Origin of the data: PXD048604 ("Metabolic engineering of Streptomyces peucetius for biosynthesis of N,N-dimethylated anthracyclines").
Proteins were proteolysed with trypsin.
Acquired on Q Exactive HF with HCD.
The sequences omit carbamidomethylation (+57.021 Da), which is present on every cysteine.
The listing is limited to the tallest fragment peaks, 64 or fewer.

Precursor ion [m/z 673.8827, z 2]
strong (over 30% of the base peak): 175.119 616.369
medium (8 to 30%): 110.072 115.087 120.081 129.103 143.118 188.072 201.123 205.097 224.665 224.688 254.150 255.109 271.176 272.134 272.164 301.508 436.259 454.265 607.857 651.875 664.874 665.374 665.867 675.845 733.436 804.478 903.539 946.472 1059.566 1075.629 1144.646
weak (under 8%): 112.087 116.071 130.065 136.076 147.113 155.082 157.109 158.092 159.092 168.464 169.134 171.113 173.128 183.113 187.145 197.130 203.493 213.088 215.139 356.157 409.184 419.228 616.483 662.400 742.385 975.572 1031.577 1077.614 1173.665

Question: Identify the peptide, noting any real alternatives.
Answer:
1. DRTAVAAGFGLLR 99%

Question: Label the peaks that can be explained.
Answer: y1 (175.119); y6 (662.400); y7 (733.436); y8 (804.478); y9 (903.539); y11 (1075.629); y12(2+) (616.369); b2 (272.134); b8 (742.385); b10 (946.472); b11 (1059.566); y1-18 (157.109); y1-17 (158.092); y2-17 (271.176); y12-17(2+) (607.857); b2-17 (255.109); b3-17 (356.157); parent-18(2+) (664.874); parent-17(2+) (665.374); internal-AV-28 (143.118); internal-AV (171.113); internal-GF (205.097); internal-TAV-18 (254.150); internal-TAV (272.164); imm. R-17 (112.087); imm. F (120.081)

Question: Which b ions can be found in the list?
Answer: b2, b8, b10 and b11.